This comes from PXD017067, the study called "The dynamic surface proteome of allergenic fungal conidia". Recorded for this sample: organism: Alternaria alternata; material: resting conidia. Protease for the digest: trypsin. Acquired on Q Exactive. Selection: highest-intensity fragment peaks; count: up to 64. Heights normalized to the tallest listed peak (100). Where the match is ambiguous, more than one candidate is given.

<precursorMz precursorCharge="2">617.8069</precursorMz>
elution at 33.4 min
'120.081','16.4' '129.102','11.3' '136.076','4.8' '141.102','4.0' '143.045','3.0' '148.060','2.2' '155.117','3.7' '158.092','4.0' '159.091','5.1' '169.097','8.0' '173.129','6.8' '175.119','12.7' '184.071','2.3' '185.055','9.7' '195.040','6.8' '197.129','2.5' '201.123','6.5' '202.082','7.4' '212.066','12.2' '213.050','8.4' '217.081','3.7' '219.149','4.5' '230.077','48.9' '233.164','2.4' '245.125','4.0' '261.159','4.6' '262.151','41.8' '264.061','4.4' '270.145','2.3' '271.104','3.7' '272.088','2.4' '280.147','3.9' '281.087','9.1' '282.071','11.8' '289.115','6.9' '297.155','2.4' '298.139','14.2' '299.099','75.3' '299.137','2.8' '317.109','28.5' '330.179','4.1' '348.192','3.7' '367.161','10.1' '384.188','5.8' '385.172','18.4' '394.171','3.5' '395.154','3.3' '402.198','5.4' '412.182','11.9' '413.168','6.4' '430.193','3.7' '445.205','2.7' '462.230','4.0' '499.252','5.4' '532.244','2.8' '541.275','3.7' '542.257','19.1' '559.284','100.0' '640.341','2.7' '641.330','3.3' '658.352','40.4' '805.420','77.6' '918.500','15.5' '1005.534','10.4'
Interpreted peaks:
- y1, 175.119
- y2, 262.151
- y4, 462.230
- y5, 559.284
- y5^2, 280.147
- y6, 658.352
- y7, 805.420
- y8, 918.500
- y9, 1005.534
- b2, 230.077
- b3, 317.109
- b4, 430.193
- y1-NH3, 158.092
- y2-NH3, 245.125
- y4-NH3, 445.205
- y5-H2O, 541.275
- y5-NH3, 542.257
- y6-H2O, 640.341
- y6-NH3, 641.330
- b2-H2O, 212.066
- b2-NH3, 213.050
- b3-H2O, 299.099
- b4-H2O, 412.182
- b4-NH3, 413.168
- a2, 202.082
- a3, 289.115
- a4, 402.198
- internal-PA-CO, 141.102
- internal-PA, 169.097
- internal-SL-CO, 173.129
- internal-VP, 197.129
- internal-SL, 201.123
- internal-ES, 217.081
- internal-LF-CO, 233.164
- internal-LF, 261.159
- internal-PAE, 298.139
- internal-SLF-H2O, 330.179
- internal-SLF, 348.192
- internal-PAES, 385.172
- imm F, 120.081
First choice: DNSLFVPAESR
Confidence: firm, 99%
Modifications: none | Formula: C53H83N15O19 | Error: +0.2 ppm | Observed mass: 1233.599 Da | Order not shown by the fragments: D1-N2, A8-E9